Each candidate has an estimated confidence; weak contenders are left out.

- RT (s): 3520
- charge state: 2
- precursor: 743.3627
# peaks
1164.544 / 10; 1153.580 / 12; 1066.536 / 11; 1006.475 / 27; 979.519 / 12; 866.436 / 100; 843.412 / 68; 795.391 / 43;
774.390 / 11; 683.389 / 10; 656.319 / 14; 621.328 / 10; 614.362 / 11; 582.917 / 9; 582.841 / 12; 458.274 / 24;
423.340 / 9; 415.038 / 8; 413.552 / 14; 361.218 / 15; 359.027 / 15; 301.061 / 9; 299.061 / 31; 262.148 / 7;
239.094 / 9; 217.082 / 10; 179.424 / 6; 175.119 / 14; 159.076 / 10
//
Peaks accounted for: 159.08 = b2, 175.12 = y1, 262.15 = y2, 361.22 = y3, 458.27 = y4, 621.33 = y5, 795.39 = y7, 866.44 = y8, 979.52 = y9, 1066.54 = y10, 1153.58 = y11
Best hit: ASSSSSIASSYPVSR (prob. 0.99)
Modified residues: none; Molecular formula: C61H100N18O25; Bonds covered: 11 of 14; Protein: Rho guanine nucleotide exchange factor 17 (Arhgef17, Q80U35); Organism: Mus musculus; Neutral mass: 1484.711 Da; Order taken from the database: A1-S2

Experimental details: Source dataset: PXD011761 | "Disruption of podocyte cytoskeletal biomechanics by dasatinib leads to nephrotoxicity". Source species: Mus musculus. Sample details: strain: conditionally immortalized mouse podocyte line; material: differentiated podocytes (cultured cells); treatment: dasatinib; dose: 2 µM; time: 1 h treatment; extract: phosphotyrosine immunoprecipitation, in-gel trypsin digest. Enzyme: trypsin. Data were collected on Q Exactive.